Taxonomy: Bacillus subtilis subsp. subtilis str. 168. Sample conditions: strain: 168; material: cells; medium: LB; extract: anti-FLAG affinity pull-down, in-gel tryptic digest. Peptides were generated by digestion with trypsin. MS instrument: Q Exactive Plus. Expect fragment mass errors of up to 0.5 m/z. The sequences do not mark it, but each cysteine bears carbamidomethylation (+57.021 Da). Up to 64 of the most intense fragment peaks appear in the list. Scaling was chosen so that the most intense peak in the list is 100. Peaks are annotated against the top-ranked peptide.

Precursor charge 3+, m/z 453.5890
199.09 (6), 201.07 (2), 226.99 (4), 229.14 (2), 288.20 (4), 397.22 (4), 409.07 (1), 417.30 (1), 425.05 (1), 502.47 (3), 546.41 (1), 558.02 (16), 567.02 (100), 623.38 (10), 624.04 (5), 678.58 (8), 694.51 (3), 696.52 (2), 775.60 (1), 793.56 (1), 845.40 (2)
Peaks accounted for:
m/z 288.20: y2 +LR
m/z 417.30: y3 +Q(deam)
m/z 775.60: y6 +TKE
m/z 502.47: y8^2+ +DI
m/z 567.02: y9^2+ +E
m/z 623.38: y10^2+ +I
m/z 558.02: y9-H2O^2+
m/z 199.09: a2
Plausible peptides:
  LIEDITKEQ(deam)LR (0.98)
Formula: C59H103N15O21; Theoretical neutral mass: 1357.7453 Da; Cleavages seen: 6 of 10; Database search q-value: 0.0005; Source protein: Large ribosomal subunit protein bL19 (rplS, O31742); Position in protein: 4-14